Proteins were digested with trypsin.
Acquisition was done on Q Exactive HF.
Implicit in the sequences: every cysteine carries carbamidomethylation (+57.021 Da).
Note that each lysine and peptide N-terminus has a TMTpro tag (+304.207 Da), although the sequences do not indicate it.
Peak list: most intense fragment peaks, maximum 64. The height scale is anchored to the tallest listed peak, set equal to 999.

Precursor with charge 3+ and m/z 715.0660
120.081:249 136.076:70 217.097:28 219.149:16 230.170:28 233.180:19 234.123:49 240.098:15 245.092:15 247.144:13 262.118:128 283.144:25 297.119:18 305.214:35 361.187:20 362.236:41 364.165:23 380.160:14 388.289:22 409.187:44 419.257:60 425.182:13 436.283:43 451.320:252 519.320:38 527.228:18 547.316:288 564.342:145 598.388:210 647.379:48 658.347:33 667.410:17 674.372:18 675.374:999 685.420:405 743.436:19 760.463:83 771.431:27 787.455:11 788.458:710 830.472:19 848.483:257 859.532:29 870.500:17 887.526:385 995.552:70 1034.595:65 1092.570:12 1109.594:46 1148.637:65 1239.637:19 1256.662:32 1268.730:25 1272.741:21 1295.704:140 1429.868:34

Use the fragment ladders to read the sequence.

The neutral mass of the precursor (m/z 715.0660, 3+) is 2142.176 Da.

y ions: C-terminus first, starting mass water plus a proton (19.018):
y1 451.320: +432.302 = K(+304.21)
y2 598.388: +147.068 = F
y3 685.420: +87.032 = S
y4 848.483: +163.063 = Y
y5 995.552: +147.069 = F
y6 1109.594: +114.042 = N
y7 1256.662: +147.068 = F
The last y ion falls 886.52 short of MH+, which corresponds to a gap, not read here

b series | from N-terminus | start H+ (1.007):
b1 362.236: +361.229 = G with the terminal +304.21
b2 419.257: +57.021 = G
b3 547.316: +128.059 = Q
b4 675.374: +128.058 = Q
b5 788.458: +113.084 = L/I
b6 887.526: +99.068 = V
b7 1034.595: +147.069 = F
b8 1148.637: +114.042 = N
b9 1295.704: +147.067 = F

The match is the peptide GGQQLVFNFYSFK. Its calculated mass is 2142.176 Da. Telling L from I takes more than these masses.

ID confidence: high, 99%
Assignments: 451.320 -> y1, 598.388 -> y2, 685.420 -> y3, 848.483 -> y4, 995.552 -> y5, 1109.594 -> y6, 1256.662 -> y7, 362.236 -> b1, 419.257 -> b2, 547.316 -> b3, 675.374 -> b4, 788.458 -> b5, 887.526 -> b6, 1034.595 -> b7, 1148.637 -> b8, 1295.704 -> b9, 667.410 -> y3-H2O, 830.472 -> y4-H2O, 1092.570 -> y6-NH3, 1239.637 -> y7-NH3, 658.347 -> b4-NH3, 771.431 -> b5-NH3, 870.500 -> b6-NH3, 519.320 -> a3, 647.379 -> a4, 760.463 -> a5, 859.532 -> a6, 219.149 -> int. VF-CO, 234.123 -> int. FN-CO, 247.144 -> int. VF, 262.118 -> int. FN, 361.187 -> int. VFN, 409.187 -> int. FNF, 425.182 -> int. NFY, 120.081 -> Imm-F, 136.076 -> Imm-Y, 305.214 -> tag ion